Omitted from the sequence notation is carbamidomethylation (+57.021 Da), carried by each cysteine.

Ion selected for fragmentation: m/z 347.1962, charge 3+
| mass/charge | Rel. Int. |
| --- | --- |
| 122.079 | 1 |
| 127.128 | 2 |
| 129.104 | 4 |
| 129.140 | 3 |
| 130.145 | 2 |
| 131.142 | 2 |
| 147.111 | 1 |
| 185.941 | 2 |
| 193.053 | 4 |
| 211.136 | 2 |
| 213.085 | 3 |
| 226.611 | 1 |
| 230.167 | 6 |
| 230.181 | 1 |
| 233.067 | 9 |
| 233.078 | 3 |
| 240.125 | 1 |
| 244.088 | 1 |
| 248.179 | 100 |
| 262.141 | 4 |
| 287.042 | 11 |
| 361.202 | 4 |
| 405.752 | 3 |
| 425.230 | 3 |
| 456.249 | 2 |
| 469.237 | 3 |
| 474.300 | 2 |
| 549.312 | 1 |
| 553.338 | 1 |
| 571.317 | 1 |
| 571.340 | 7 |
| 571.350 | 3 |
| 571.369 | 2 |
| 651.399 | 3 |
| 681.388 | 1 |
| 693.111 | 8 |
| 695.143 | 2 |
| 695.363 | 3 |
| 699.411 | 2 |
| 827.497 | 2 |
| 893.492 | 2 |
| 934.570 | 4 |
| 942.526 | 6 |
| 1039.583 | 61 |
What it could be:
1) PDQKPIVDK - probable, 90%
Modifications: none; Molecular formula: C46H78N12O15; Error: -4.0 ppm; Share of listed intensity explained: 35%; Bond coverage: 7 of 8; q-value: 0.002; Measured neutral mass: 1038.567 Da; Stretches of unproven order: Q3-K4
Matched peaks: y1+ (147.11); y2+ (262.14); y3+ (361.20); y4+ (474.30); y5+ (571.35); y7+ (827.50); y8+ (942.53); b2+ (213.09); b4+ (469.24); b8+ (893.49); y1-H2O+ (129.10); y5-H2O+ (553.34); y7-NH3++ (405.75); b4-NH3++ (226.61); p+ (1039.58)

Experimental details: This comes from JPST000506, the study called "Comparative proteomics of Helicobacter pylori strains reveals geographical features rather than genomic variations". Conditions of this sample: organism: Helicobacter pylori. The proteins underwent trypsin digestion.